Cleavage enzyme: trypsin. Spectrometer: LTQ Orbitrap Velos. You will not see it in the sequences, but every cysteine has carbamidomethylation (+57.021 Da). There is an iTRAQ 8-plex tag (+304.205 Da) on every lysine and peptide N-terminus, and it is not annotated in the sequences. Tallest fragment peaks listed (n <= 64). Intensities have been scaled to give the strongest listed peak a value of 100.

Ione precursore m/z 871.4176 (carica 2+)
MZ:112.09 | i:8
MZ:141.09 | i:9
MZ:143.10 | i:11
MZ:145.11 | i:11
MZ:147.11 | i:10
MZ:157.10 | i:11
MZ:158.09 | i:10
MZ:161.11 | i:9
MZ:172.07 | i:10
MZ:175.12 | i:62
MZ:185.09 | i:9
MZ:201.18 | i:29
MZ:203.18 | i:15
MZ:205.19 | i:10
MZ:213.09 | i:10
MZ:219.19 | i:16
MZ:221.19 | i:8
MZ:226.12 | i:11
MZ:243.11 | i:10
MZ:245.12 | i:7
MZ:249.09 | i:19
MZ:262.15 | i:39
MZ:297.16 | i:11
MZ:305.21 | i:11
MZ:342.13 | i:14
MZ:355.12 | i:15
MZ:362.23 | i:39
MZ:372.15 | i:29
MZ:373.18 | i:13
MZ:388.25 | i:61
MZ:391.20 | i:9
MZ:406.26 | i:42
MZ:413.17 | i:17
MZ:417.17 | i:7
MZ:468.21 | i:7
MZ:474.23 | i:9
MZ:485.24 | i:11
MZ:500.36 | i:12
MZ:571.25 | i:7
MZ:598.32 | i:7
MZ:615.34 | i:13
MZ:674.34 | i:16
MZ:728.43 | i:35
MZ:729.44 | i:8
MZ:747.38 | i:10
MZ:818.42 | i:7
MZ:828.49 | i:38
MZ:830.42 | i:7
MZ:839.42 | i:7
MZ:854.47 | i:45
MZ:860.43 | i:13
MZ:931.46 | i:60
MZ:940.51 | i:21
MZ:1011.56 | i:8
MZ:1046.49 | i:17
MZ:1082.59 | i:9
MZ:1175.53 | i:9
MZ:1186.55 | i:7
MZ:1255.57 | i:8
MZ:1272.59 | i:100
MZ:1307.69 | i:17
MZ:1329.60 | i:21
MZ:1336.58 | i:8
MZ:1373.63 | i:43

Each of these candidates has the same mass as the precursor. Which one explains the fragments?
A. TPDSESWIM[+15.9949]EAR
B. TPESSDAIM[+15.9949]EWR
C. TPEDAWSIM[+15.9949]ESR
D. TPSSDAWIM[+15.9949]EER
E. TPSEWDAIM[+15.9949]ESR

The answer is C. b and y ions with a match: 3 for A, 3 for B, 7 for C, 3 for D and 5 for E.

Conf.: almost certain, 99%
Fragment annotation:
m/z 175.12: y1
m/z 262.15: y2
m/z 391.20: y3
m/z 1336.58: y11
m/z 406.26: b1
m/z 747.38: b4
m/z 818.42: b5
m/z 158.09: y1-NH3
m/z 245.12: y2-NH3
m/z 373.18: y3-H2O
m/z 474.23: y4-CH4SO
m/z 674.34: y6-CH4SO
m/z 860.43: y7-CH4SO
m/z 931.46: y8-CH4SO
m/z 1046.49: y9-CH4SO
m/z 1175.53: y10-CH4SO
m/z 1272.59: y11-CH4SO
m/z 839.42: precursor-CH4SO++
m/z 112.09: immonium R-NH3
m/z 305.21: tag ion